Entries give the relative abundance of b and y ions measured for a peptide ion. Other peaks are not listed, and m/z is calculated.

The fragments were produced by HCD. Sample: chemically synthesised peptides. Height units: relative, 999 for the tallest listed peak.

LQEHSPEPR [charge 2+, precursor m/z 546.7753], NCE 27
<pre>
175.119;35 = y1,
242.150;306 = b2,
272.172;999 = y2,
361.683;194 = y6^2,
371.193;109 = b3,
426.204;295 = y7^2,
490.233;216 = y8^2,
498.267;309 = y4,
508.251;152 = b4,
585.299;421 = y5,
595.283;256 = b5,
722.358;372 = y6,
821.379;705 = b7,
851.401;548 = y7
</pre>

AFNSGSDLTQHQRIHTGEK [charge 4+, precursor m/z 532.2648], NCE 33
<pre>
147.113;205 = y1,
219.113;420 = b2,
276.155;43 = y2,
333.177;126 = y3,
420.738;24 = y7^2,
434.225;280 = y4,
445.569;50 = y11^3,
483.264;147 = y12^3,
484.767;120 = y8^2,
521.606;85 = y13^3,
550.617;193 = y14^3,
553.297;355 = y9^2,
569.624;245 = y15^3,
571.283;169 = y5,
598.627;358 = b16^3,
598.634;358 = y16^3,
617.326;238 = y10^2,
636.649;74 = y17^3,
667.850;854 = y11^2,
684.367;77 = y6,
724.392;594 = y12^2,
781.905;635 = y13^2,
825.421;653 = y14^2,
840.469;42 = y7,
853.932;999 = y15^2,
897.438;398 = b16^2,
897.448;398 = y16^2,
954.470;37 = y17^2,
968.527;89 = y8,
1105.586;45 = y9,
1233.645;28 = y10,
1334.692;29 = y11
</pre>

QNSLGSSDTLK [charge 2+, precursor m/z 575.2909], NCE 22
<pre>
147.113;58 = y1,
243.109;146 = b2,
260.197;21 = y2,
330.141;69 = b3,
361.245;47 = y3,
410.724;21 = y8^2,
443.225;60 = b4,
454.240;52 = y9^2,
476.271;38 = y4,
500.246;10 = b5,
511.262;16 = y10^2,
563.304;165 = y5,
650.336;201 = y6,
707.357;999 = y7,
789.337;4 = b8,
820.441;158 = y8,
907.473;246 = y9,
1003.469;8 = b10,
1021.516;40 = y10
</pre>

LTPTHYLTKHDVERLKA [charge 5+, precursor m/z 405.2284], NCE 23
<pre>
215.139;859 = b2,
218.150;17 = y2,
244.171;31 = y4^2,
275.653;10 = b5^2,
323.182;383 = y8^3,
357.184;32 = b6^2,
358.227;257 = y6^2,
365.880;32 = y9^3,
398.221;50 = b10^3,
399.563;92 = y10^3,
415.740;148 = y7^2,
437.258;157 = y11^3,
484.270;665 = y8^2,
491.612;307 = y12^3,
537.298;822 = y13^3,
548.317;111 = y9^2,
550.298;42 = b5,
570.981;999 = y14^3,
598.841;303 = y10^2,
603.332;307 = y15^3,
616.378;78 = y5,
655.383;101 = y11^2,
713.362;39 = b6,
715.446;44 = y6,
736.915;117 = y12^2,
830.473;49 = y7,
967.532;20 = y8
</pre>

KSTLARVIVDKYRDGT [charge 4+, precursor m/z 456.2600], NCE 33
<pre>
120.066;292 = y1,
177.087;27 = y2,
216.134;19 = b2,
306.143;25 = y5^2,
329.206;44 = b6^2,
370.190;231 = y6^2,
378.740;57 = b7^2,
427.704;109 = y7^2,
435.282;145 = b8^2,
441.246;17 = y11^3,
448.215;265 = y4,
464.925;15 = y12^3,
477.238;87 = y8^2,
484.816;25 = b9^2,
502.619;142 = y13^3,
536.302;281 = y14^3,
542.330;115 = b10^2,
565.313;786 = y15^3,
583.314;28 = y10^2,
611.278;999 = y5,
661.365;32 = y11^2,
696.883;239 = y12^2,
739.373;238 = y6,
753.425;467 = y13^2,
803.949;57 = y14^2,
854.400;298 = y7,
953.469;105 = y8,
1083.652;15 = b10
</pre>

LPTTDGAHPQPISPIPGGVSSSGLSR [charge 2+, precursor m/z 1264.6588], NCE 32
<pre>
175.119;74 = y1,
211.144;30 = b2,
262.151;35 = y2,
432.257;33 = y4,
519.289;38 = y5,
528.266;45 = b5,
585.288;21 = b6,
606.321;34 = y6,
656.325;152 = b7,
693.353;77 = y7,
755.915;51 = y16^2,
792.421;16 = y8,
793.384;999 = b8,
849.442;49 = y9,
868.471;104 = y18^2,
890.437;41 = b9,
906.464;49 = y10,
937.000;168 = y19^2,
972.518;25 = y20^2,
1001.029;464 = y21^2,
1003.517;687 = y11,
1005.518;34 = b21^2,
1018.495;429 = b10,
1058.543;40 = y22^2,
1109.067;71 = y23^2,
1115.548;24 = b11,
1116.601;22 = y12,
1159.590;70 = y24^2,
1208.117;110 = y25^2,
1213.654;330 = y13,
1228.632;122 = b12,
1300.686;302 = y14,
1315.664;82 = b13,
1413.770;34 = y15,
1510.822;528 = y16,
1525.801;205 = b15,
1622.854;26 = b16,
1638.881;39 = y17,
1735.934;966 = y18,
1872.993;44 = y19
</pre>

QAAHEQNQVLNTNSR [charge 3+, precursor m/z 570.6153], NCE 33
<pre>
175.119;45 = y1,
200.103;22 = b2,
262.151;29 = y2,
269.124;4 = b5^2,
271.140;5 = b3,
296.146;6 = y5^2,
333.154;7 = b6^2,
352.688;17 = y6^2,
376.194;67 = y3,
390.175;231 = b7^2,
408.199;18 = b4,
454.204;252 = b8^2,
477.242;200 = y4,
503.739;32 = b9^2,
537.242;75 = b5,
591.284;619 = y5,
665.300;52 = b6,
704.369;999 = y6,
755.871;14 = y13^2,
779.343;129 = b7,
803.437;245 = y7,
907.402;110 = b8,
931.496;24 = y8,
1006.470;45 = b9,
1045.538;14 = y9,
1119.554;4 = b10
</pre>

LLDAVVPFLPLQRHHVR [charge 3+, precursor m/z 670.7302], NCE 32
<pre>
175.119;159 = y1,
227.175;165 = b2,
342.202;158 = b3,
413.239;65 = b4,
512.308;68 = b5,
700.407;999 = y11^2,
749.941;545 = y12^2,
799.476;242 = y13^2,
800.472;84 = b14^2,
834.994;253 = y14^2,
892.508;741 = y15^2,
949.050;84 = y16^2
</pre>

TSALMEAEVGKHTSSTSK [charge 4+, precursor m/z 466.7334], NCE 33
<pre>
147.113;546 = y1,
189.087;446 = b2,
234.145;340 = y2,
260.124;294 = b3,
335.193;105 = y3,
373.208;258 = b4,
374.185;259 = y7^2,
411.214;31 = y12^3,
422.225;173 = y4,
438.233;95 = y8^2,
454.228;39 = y13^3,
466.743;747 = y9^2,
497.908;47 = y14^3,
504.249;51 = b5,
509.257;382 = y5,
516.278;720 = y10^2,
544.263;32 = b16^3,
559.282;27 = b11^2,
559.282;27 = y16^3,
580.799;367 = y11^2,
610.304;509 = y6,
616.318;999 = y12^2,
680.839;717 = y13^2,
704.328;36 = b7,
746.359;924 = y14^2,
747.363;941 = y7,
802.901;194 = y15^2,
875.458;130 = y8,
932.480;573 = y9,
1031.548;255 = y10,
1160.591;85 = y11,
1231.628;41 = y12
</pre>

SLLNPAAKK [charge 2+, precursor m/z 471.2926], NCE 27
<pre>
147.113;90 = y1,
201.123;609 = b2,
257.671;17 = y5^2,
275.208;54 = y2,
314.207;172 = b3,
314.692;28 = y6^2,
346.245;34 = y3,
371.235;246 = y7^2,
417.282;21 = y4,
427.777;83 = y8^2,
428.250;64 = b4,
514.335;674 = y5,
628.378;597 = y6,
667.377;15 = b7,
741.462;999 = y7,
795.472;17 = b8,
854.546;12 = y8
</pre>

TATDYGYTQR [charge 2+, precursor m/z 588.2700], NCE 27
<pre>
173.092;999 = b2,
175.119;99 = y1,
274.140;148 = b3,
303.178;72 = y2,
312.659;1 = y5^2,
389.167;168 = b4,
394.190;160 = y6^2,
404.225;293 = y3,
451.704;15 = y7^2,
502.228;111 = y8^2,
537.746;17 = y9^2,
552.230;37 = b5,
567.289;218 = y4,
609.251;12 = b6,
624.310;981 = y5,
772.315;7 = b7,
787.373;640 = y6,
902.400;412 = y7,
1003.448;696 = y8,
1074.485;44 = y9
</pre>

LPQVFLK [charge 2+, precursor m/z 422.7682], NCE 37
<pre>
147.113;999 = y1,
211.144;176 = b2,
260.197;455 = y2,
366.226;552 = y6^2,
407.265;522 = y3,
506.334;428 = y4,
585.340;109 = b5,
634.392;353 = y5,
731.445;286 = y6
</pre>